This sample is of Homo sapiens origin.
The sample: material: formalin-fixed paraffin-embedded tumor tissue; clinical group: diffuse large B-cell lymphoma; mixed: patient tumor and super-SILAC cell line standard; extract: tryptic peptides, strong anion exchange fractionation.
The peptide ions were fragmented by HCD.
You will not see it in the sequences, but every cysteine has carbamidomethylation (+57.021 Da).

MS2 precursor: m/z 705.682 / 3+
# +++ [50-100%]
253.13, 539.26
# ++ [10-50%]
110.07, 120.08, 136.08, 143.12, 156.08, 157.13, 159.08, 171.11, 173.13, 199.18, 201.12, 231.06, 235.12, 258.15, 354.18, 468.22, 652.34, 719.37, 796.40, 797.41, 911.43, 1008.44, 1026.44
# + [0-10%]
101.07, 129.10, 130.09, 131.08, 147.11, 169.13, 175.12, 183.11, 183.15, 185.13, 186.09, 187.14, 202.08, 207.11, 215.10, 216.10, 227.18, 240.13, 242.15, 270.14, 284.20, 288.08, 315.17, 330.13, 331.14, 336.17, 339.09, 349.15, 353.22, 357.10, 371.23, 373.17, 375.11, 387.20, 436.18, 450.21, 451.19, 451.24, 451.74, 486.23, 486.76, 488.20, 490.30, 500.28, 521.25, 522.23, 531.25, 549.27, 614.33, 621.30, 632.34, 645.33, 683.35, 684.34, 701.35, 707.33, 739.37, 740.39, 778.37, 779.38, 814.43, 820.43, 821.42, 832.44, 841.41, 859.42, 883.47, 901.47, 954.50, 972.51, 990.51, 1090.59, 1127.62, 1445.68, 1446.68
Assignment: LGLSFNSISAVDN[Deamidated]GSLANTPH [99%]
Modified residues: deamidation on N13 | Chemical formula: C91H143N25O33 | Calculated monoisotopic mass: 2114.0280 Da | Organism: Homo sapiens
Peak assignments: 110.07 (imm H); 120.08 (imm F); 131.08 (internal SA-CO); 143.12 (a2); 156.08 (y1); 157.13 (internal LA-CO); 159.08 (internal SA); 171.11 (b2); 173.13 (internal LS-CO); 183.11 (internal LS-H2O); 185.13 (internal LA); 186.09 (internal AN); 201.12 (internal LS); 202.08 (internal NS); 215.10 (internal VD); 216.10 (internal NT); 231.06 (internal DN[Deamidated]); 235.12 (y2-H2O); 240.13 (internal GLS-H2O); 253.13 (y2); 258.15 (internal GLS); 284.20 (b3); 288.08 (internal DN[Deamidated]G); 315.17 (internal NSI); 330.13 (internal VDN[Deamidated]); 331.14 (internal SFN-H2O); 336.17 (y3-H2O); 349.15 (internal SFN); 353.22 (b4-H2O); 354.18 (y3); 371.23 (b4); 373.17 (internal SAVD); 375.11 (internal DN[Deamidated]GS); 436.18 (internal SFNS); 450.21 (y4-H2O); 451.19 (y4-NH3); 468.22 (y4); 500.28 (b5-H2O); 521.25 (y5-H2O); 522.23 (y5-NH3); 539.26 (y5); 614.33 (b6-H2O); 632.34 (b6); 652.34 (y6); 701.35 (b7-H2O); 719.37 (b7); 739.37 (y7); 796.40 (y8); 901.47 (b9-H2O); 911.43 (y9); 972.51 (b10-H2O); 1008.44 (y10-H2O); 1026.44 (y10); 1445.68 (b15-H2O); 1446.68 (b15-NH3)